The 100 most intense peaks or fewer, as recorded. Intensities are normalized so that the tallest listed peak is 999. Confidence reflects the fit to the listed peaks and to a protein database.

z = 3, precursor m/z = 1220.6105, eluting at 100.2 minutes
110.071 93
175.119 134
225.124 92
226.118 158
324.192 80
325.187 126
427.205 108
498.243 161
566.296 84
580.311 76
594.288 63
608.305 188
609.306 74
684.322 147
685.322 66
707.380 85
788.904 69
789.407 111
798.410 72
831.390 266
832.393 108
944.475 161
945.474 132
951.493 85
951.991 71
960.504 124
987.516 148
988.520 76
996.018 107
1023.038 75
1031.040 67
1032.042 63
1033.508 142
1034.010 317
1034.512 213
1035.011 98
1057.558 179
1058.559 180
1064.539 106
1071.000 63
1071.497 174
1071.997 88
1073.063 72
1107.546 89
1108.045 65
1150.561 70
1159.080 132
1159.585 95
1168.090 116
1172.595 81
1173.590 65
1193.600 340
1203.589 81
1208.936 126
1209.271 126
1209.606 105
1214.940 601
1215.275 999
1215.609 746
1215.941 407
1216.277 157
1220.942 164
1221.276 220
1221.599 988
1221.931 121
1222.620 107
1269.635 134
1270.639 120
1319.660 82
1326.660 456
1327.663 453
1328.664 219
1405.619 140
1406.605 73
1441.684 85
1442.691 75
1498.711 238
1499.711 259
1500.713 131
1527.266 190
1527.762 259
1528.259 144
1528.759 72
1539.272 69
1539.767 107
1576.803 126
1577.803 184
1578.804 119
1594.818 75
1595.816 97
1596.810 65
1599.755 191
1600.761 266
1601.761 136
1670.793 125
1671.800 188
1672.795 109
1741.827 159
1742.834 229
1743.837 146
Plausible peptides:
  [+42.0106]-VTVEHPDKLEEKFPQVAATGDGPDIIFWAHDR 0.65
Identified fragments:
mz,ion
175.119,y1 +R
427.205,y3 +HD
498.243,y4 +A
684.322,y5 +W
831.390,y6 +F
944.475,y7 +I
1057.558,y8 +I
1172.595,y9 +D
1269.635,y10 +P
1326.660,y11 +G
1441.684,y12 +D
1498.711,y13 +G
1599.755,y14 +T
1670.793,y15 +A
1741.827,y16 +A
1033.508,y19++ +PQV
1173.590,y31+++
608.305,b5
1319.660,b11
1594.818,b13 +KF
1031.040,b18++
225.124,b2-H2O
324.192,b3-H2O
1576.803,b13-H2O
1577.803,b13-NH3
788.904,b13-H2O++
789.407,b13-NH3++
951.493,b16-NH3++
1159.080,b21-NH3++
580.311,a5
1214.940,precursor-NH3+++
226.118,int. PQ
325.187,int. PQV
110.071,immonium H
609.306,b5 isotope
685.322,y5 isotope
832.393,y6 isotope
945.474,y7 isotope
951.991,b16-NH3++ isotope
1034.010,y19++ isotope
1034.512,y19++ 2nd isotope
1035.011,y19++ 3rd isotope
1058.559,y8 isotope
1159.585,b21-NH3++ isotope
1215.275,precursor-NH3+++ isotope
1215.609,precursor-NH3+++ 2nd isotope
1215.941,precursor-NH3+++ 3rd isotope
1270.639,y10 isotope
1327.663,y11 isotope
1328.664,y11 2nd isotope
1442.691,y12 isotope
1499.711,y13 isotope
1500.713,y13 2nd isotope
1578.804,b13-NH3 isotope
1595.816,b13 isotope
1596.810,b13 2nd isotope
1600.761,y14 isotope
1601.761,y14 2nd isotope
1671.800,y15 isotope
1672.795,y15 2nd isotope
1742.834,y16 isotope
1743.837,y16 2nd isotope

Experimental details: The sample was obtained from Homo sapiens. Sample details: material: recombinant DNMT3A1 (1-427) in complex with H3Kc36me2 nucleosomes; treatment: EDC/sulfo-NHS cross-linking; extract: gel bands above DNMT3A1 1-427, tryptic digest. Protease used: trypsin. Data were collected on Orbitrap Fusion Lumos.